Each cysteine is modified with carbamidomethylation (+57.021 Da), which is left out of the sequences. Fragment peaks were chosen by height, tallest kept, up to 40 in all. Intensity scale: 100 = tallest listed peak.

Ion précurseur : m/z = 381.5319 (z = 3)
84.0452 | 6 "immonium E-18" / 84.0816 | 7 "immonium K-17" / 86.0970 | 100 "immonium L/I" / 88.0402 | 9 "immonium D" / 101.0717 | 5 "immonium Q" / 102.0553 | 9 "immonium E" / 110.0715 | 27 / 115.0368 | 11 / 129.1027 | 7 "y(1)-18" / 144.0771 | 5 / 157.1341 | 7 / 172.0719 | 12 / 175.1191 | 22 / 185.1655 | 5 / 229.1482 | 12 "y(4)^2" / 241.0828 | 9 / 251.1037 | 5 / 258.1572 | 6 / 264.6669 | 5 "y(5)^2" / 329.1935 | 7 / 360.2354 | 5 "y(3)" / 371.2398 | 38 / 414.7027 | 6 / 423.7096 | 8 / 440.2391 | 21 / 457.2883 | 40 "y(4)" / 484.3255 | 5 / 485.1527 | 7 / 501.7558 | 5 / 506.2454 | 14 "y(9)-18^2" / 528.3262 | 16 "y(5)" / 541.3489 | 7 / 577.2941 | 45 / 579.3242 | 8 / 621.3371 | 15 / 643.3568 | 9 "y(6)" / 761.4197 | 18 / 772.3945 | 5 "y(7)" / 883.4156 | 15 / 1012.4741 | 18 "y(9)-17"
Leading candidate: IQEEDAPGRK
Estimated confidence: very high
Calculated monoisotopic mass: 1141.5728 Da | From protein: Kynureninase (kynU, A0A0C7CWF7) | Location: 111-120 | Taxon: Pseudomonas aeruginosa | Observed mass: 1141.574 Da | Order not shown by the fragments: I1-E3, G8-K10

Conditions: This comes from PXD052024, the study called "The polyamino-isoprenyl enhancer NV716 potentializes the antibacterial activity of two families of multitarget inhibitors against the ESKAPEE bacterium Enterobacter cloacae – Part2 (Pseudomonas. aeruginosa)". The sample was sourced from Pseudomonas aeruginosa BWHPSA046. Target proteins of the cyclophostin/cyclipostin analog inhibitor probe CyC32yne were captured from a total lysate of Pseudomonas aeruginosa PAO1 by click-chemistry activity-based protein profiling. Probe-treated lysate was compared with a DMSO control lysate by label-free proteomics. Sample conditions: strain: PAO1; material: total cell lysate; extract: streptavidin enrichment of desthiobiotin-clicked proteins. The protease used was trypsin. Instrument | Q Exactive Plus. Fragment peaks have been charge-reduced to 1+ wherever their charge could be determined.